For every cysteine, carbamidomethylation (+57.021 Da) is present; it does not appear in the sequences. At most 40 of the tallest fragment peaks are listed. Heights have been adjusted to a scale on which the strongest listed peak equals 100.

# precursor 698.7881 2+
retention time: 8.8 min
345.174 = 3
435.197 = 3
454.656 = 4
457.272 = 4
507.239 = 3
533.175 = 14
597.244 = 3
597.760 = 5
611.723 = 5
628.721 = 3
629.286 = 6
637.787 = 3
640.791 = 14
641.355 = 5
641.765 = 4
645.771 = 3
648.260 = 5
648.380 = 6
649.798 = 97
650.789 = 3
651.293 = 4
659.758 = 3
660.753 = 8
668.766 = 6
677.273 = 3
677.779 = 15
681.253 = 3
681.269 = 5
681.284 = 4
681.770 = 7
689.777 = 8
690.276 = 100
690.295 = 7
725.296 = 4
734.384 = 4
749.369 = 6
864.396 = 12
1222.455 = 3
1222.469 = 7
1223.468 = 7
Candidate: SRGEYRDY[+79.9663]DR [strong, 90%]
Modified residues: phosphorylation on Y8 | Calculated mass: 1395.5569 Da | Mass error: +3.4 ppm | Matched intensity: 61% | Cleavages seen: 3 of 9 | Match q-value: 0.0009 | Protein: Serrate RNA effector molecule homolog (SRRT, Q9BXP5) | Position in protein: 51-60 | Protein's organism: Homo sapiens | Stretches of unproven order: S1-R6, Y8-D9
Fragment assignments:
533.175,y3+
749.369,b6+
864.396,b7+
1222.455,b9+
611.723,b9++
649.798,precursor-H3PO4++
689.777,precursor-H2O++
690.276,precursor-NH3++
435.197,internal YRD

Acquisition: Material from Homo sapiens was analysed. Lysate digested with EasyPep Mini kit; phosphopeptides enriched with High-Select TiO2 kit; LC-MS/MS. Recorded for this sample: strain: HEK293T; material: cell lysate; extract: TiO2 phosphopeptide enrichment. Proteolytic enzyme: trypsin.